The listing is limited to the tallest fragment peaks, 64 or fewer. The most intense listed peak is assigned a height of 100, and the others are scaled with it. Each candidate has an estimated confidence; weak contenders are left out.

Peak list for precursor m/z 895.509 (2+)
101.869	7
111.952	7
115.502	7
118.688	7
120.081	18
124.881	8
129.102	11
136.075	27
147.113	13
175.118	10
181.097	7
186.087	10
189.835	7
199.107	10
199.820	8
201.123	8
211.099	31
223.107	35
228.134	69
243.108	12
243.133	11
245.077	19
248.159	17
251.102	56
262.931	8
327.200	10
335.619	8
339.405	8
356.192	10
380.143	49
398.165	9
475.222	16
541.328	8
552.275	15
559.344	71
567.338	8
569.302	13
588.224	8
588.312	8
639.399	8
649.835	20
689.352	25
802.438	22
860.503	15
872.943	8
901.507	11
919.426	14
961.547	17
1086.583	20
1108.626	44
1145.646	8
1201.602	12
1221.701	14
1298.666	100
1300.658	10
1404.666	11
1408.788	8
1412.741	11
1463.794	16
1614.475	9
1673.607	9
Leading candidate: LNVGGQIFTTSLPTLTK, 0.99
Mods: none | Formula: C81H136N20O25 | Calculated mass: 1788.9985 Da | Cleavages seen: 9 of 16 | Protein: Uncharacterized protein LOC116288713 (LOC116288713, A0A6P8H7G0) | Protein positions: 979-995
Fragment annotation:
| m/z | ion |
|---|---|
| 120.081 | F immonium |
| 129.102 | y1-18 |
| 147.113 | y1 |
| 228.134 | b2 |
| 243.108 | internal GGQ |
| 248.159 | y2 |
| 327.200 | b3 |
| 356.192 | internal GGQI |
| 541.328 | y5-18 |
| 552.275 | b6-17 |
| 559.344 | y5 |
| 569.302 | b6 |
| 860.503 | y8 |
| 961.547 | y9 |
| 1108.626 | y10 |
| 1221.701 | y11 |
| 1412.741 | b14-17 |
| 1463.794 | y14 |

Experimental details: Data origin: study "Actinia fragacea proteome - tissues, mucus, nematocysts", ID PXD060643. The sample analysed here came from Actinia fragacea. Recorded for this sample: material: nematocysts; extract: SDT buffer protein extract, trypsin digest. enzyme=trypsin. For these measurements the instrument was Q Exactive HF.